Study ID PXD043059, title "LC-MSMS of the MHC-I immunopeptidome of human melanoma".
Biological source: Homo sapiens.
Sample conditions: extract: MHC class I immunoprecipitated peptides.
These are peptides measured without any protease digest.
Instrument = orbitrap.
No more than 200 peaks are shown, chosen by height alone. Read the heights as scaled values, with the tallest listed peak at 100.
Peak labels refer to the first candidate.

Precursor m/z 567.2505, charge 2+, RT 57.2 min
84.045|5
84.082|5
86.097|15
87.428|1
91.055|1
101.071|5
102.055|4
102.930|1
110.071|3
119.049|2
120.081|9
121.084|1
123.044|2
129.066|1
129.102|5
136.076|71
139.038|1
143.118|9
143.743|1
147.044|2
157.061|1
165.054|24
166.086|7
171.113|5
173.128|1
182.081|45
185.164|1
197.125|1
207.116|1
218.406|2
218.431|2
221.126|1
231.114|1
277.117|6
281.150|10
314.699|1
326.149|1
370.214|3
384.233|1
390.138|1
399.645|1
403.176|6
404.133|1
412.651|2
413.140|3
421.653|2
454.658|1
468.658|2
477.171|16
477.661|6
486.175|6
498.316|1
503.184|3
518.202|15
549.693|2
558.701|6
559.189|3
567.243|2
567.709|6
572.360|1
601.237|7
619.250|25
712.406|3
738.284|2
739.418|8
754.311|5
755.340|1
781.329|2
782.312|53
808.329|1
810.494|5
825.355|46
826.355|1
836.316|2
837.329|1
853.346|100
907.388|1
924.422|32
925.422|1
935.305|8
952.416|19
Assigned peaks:
182.081	y1+
281.150	y2+
403.176	b3+
518.202	b4+
619.250	b5+
782.312	b6+
853.346	b7+
952.416	b8+
601.237	b5-H2O+
836.316	b7-NH3+
825.355	a7+
924.422	a8+
143.118	internal-AV-CO
171.113	internal-AV
136.076	Imm-Y
826.355	a7+ isotope
925.422	a8+ isotope
Leading candidate: RMDDTYAVY [0.99]
Chemical formula: C49H72N12O17S; Bond coverage: 6 of 8; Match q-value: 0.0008; Order not shown by the fragments: R1-D3